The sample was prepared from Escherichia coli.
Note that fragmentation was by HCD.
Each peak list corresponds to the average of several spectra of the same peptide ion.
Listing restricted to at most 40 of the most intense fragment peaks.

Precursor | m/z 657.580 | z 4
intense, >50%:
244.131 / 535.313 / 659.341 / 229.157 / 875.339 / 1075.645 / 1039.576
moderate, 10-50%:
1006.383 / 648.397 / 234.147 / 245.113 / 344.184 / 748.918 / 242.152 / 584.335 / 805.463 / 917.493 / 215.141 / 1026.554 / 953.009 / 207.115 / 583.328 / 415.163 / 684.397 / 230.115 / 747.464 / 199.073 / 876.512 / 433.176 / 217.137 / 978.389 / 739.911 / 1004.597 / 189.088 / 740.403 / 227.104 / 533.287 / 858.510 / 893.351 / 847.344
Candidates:
  ESFSMFAAM[Oxidation]LESLKYEVISTLSK, fair
  ESFSM[Oxidation]FAAMLESLKYEVISTLSK, speculative
Positional isomers that this scan does not fully resolve.
Marked peaks for the leading candidate: 234.147 [y2], 535.313 [y5], 648.397 [y6], 747.464 [y7], 876.512 [y8], 1039.576 [y9], 584.335 [y10(2+)], 684.397 [y12(2+)], 748.918 [y13(2+)], 805.463 [y14(2+)], 739.911 [y13-H2O(2+)], 740.403 [y13-NH3(2+)], 199.073 [b2-H2O], 433.176 [b4-H2O], 189.088 [a2]